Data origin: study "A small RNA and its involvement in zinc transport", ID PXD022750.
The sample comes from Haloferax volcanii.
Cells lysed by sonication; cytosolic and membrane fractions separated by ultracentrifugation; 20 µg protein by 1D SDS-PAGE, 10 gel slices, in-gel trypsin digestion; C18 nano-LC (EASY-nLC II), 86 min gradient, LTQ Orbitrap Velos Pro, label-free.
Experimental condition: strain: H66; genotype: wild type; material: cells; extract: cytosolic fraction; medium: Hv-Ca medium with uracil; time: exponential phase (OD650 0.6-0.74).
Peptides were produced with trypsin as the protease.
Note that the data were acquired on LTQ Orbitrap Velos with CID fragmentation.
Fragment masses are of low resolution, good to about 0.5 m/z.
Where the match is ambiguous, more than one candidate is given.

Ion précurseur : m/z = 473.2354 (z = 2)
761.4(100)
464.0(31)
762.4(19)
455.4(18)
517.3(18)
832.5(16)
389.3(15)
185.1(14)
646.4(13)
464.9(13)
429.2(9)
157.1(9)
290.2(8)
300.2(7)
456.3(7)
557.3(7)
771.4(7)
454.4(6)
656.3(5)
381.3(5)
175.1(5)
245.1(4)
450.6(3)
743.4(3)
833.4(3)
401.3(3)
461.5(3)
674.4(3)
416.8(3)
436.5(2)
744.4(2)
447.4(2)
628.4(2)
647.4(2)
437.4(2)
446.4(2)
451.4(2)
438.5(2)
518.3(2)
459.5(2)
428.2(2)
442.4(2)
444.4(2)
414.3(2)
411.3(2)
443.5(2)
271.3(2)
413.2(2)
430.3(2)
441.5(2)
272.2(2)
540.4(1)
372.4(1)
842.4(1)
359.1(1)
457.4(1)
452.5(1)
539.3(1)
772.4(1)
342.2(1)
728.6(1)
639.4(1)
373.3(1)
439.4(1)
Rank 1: LADEQVDR - confident, 99%
Modifications: none; Chemical formula: C38H64N12O16; Calculated monoisotopic mass: 944.4563 Da; Precursor neutral mass: 944.456 Da
Fragment matches:
mz,ion
157.1,a2 or y1-H2O
175.1,y1
185.1,b2
290.2,y2
300.2,b3
381.3,y6++
389.3,y3
401.3,a4
416.8,y7++
429.2,b4
430.3,b4 M+1
464.0,parent-H2O++
517.3,y4
518.3,y4 M+1
557.3,b5
646.4,y5
647.4,y5 M+1
656.3,b6
761.4,y6
762.4,y6 M+1
771.4,b7
772.4,b7 M+1
832.5,y7
833.4,y7 M+1